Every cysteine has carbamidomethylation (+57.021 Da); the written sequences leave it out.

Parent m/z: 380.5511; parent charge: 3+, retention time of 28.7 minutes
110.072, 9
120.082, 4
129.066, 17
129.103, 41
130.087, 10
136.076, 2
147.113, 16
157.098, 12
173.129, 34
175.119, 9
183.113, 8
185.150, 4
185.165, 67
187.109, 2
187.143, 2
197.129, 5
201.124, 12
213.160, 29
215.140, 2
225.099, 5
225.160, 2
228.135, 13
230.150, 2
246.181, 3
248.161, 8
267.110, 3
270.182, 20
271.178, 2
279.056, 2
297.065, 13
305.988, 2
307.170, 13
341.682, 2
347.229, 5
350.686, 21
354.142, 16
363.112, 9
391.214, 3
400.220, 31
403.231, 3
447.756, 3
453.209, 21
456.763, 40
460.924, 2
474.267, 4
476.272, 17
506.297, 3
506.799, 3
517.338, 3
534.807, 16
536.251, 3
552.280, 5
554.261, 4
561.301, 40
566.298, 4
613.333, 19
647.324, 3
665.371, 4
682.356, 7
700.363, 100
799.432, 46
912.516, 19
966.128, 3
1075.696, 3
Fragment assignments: 147.113 [y1] | 248.161 [y2] | 347.229 [y3] | 476.272 [y4] | 613.333 [y5] | 307.170 [y5++] | 700.363 [y6] | 350.686 [y6++] | 799.432 [y7] | 400.220 [y7++] | 912.516 [y8] | 456.763 [y8++] | 506.297 [y9++] | 534.807 [y10++] | 129.066 [b2] | 228.135 [b3] | 129.103 [y1-H2O] | 130.087 [y1-NH3] | 230.150 [y2-H2O] | 682.356 [y6-H2O] | 341.682 [y6-H2O++] | 391.214 [y7-H2O++] | 447.756 [y8-H2O++] | 157.098 [internal GV] | 173.129 [internal VT-CO] | 183.113 [internal VT-H2O] | 185.165 [internal VL-CO] | 187.109 [internal VS] | 201.124 [internal VT] | 213.160 [internal VL] | 225.099 [internal SH] | 267.110 [internal HE] | 270.182 [internal GVL] | 354.142 [internal SHE] | 453.209 [internal VSHE] | 110.072 [immonium H] | 506.799 [y9++ isotope]
Proposed sequence: AGVLVSHEVTK
Conf.: very high
Monoisotopic mass: 1138.6346 Da; Bonds covered: 10 of 10; Protein's organism: Homo sapiens; Observed mass: 1138.631 Da; Order not shown by the fragments: none

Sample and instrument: Biological source: Homo sapiens. Digested with trypsin. Fragmentation technique: HCD.